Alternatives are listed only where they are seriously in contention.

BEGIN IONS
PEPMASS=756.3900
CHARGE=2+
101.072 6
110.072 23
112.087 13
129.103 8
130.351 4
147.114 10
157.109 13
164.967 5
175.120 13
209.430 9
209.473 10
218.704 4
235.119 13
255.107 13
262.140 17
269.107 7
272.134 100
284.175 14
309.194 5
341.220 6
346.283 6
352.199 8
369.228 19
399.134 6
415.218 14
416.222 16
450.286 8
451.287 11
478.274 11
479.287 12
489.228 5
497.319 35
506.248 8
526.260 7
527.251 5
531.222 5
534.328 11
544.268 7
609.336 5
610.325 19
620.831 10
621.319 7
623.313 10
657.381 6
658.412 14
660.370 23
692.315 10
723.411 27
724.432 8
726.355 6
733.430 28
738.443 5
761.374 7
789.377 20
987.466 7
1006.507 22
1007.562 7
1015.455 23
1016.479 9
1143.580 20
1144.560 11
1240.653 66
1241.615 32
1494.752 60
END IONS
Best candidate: RDPHPGEPEKPPR
Assignment confidence: 99%
Mods: none
Elemental formula: C65H102N22O20
Error: +0.9 ppm
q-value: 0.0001
Residues whose order the peaks leave open: R1-D2, P5-E7, P8-E9
Fragment assignments:
  110.072 imm H
  112.087 imm R-NH3
  157.109 y1-H2O
  175.120 y1
  235.119 int. PH
  255.107 b2-NH3
  272.134 b2
  352.199 y3-NH3
  369.228 y3
  489.228 b4-NH3
  497.319 y4
  506.248 b4
  609.336 y5-NH3
  620.831 y11++
  723.411 y6
  761.374 a7
  789.377 b7
  987.466 a9
  1015.455 b9
  1143.580 y10
  1240.653 y11

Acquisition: Species sampled: Rattus norvegicus. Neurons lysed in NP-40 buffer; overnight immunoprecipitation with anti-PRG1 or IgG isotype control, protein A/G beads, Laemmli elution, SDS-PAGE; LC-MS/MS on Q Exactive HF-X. The sample was digested using trypsin. The instrument used was Q Exactive HF-X. Fragment peaks have been charge-reduced to 1+ wherever their charge could be determined.